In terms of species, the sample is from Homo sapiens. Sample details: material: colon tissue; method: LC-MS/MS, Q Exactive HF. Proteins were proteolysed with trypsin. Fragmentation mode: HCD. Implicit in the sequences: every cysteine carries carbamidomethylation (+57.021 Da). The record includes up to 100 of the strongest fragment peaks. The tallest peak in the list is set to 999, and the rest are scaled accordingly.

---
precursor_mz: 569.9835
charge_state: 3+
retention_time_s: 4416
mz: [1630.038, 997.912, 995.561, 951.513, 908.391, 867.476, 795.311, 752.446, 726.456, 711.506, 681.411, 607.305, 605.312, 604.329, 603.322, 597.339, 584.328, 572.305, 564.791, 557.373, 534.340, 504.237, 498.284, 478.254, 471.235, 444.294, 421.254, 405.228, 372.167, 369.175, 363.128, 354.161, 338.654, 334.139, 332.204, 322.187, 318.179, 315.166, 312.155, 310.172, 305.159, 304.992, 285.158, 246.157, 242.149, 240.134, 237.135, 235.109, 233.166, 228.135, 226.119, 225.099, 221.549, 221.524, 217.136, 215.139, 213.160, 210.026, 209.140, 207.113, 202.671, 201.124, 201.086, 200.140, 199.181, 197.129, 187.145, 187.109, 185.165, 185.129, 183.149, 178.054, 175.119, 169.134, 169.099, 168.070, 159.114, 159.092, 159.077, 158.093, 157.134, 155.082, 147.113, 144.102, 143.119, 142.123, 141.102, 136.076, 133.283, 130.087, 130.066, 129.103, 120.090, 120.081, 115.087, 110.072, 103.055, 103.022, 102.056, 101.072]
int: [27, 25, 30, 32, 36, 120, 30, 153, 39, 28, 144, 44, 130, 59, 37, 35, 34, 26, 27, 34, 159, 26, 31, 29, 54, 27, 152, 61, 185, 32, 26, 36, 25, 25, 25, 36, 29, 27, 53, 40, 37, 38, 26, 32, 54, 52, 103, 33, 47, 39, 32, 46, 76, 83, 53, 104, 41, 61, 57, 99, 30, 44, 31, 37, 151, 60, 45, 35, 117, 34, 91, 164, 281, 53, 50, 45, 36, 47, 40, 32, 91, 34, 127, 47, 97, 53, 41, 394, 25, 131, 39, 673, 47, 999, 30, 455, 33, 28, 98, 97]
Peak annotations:
120.081,imm F
110.072,imm H
175.119,y1
372.167,b3
534.340,y4
752.446,y6
421.254,y3
681.411,y5
867.476,y7
207.113,a2
101.072,imm Q
471.235,b4
305.159,y2-NH3
354.161,b3-H2O
322.187,y2
584.328,b5
235.109,b2
158.093,y1-NH3
498.284,y8 2+
995.561,y8
478.254,b8 2+
315.166,KDA internal
334.139,DAF internal
Proposed sequence: FSHVLQKDAFLVFR with an M+1 precursor
Chance of being right: 0.90
Molecular formula: C82H123N21O19
Calculated monoisotopic mass: 1705.9304 Da
Taxon: Homo sapiens
Precursor neutral mass: 1706.929 Da (M+1 peak)